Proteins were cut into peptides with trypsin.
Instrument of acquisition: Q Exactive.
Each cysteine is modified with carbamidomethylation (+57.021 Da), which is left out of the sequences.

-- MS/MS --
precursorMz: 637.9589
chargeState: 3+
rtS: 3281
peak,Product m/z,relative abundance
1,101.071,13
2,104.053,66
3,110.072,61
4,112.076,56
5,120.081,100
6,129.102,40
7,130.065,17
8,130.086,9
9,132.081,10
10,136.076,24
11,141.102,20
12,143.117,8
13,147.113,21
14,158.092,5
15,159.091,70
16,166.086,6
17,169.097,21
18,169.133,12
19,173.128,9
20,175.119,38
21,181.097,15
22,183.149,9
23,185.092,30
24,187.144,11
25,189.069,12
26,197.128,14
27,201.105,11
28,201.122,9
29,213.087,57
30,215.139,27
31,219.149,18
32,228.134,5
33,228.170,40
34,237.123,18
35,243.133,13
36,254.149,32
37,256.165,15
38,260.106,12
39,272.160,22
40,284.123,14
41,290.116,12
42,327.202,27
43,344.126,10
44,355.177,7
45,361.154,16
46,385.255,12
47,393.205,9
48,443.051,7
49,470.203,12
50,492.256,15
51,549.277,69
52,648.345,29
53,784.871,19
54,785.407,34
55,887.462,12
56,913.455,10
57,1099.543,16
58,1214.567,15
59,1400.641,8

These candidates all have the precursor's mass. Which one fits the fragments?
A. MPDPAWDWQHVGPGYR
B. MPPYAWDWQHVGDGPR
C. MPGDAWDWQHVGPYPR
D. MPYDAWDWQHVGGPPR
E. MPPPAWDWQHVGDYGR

A fits best. Matched b and y ions per candidate: 12 for A, 1 for B, 1 for C, 1 for D and 1 for E.

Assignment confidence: 99%
Matched peaks: y1 (175.119); y4 (492.256); y5 (549.277); y6 (648.345); y7 (785.407); y7++ (393.205); y8 (913.455); y9 (1099.543); y10 (1214.567); y11 (1400.641); y13++ (784.871); b3 (344.126); y1-NH3 (158.092); a2 (201.105); int(VGP) (254.149); int(DPA) (284.123); int(PAW) (355.177); int(DPAW) (470.203); imm Q (101.071); imm M (104.053); imm H (110.072); imm Y (136.076); imm W (159.091)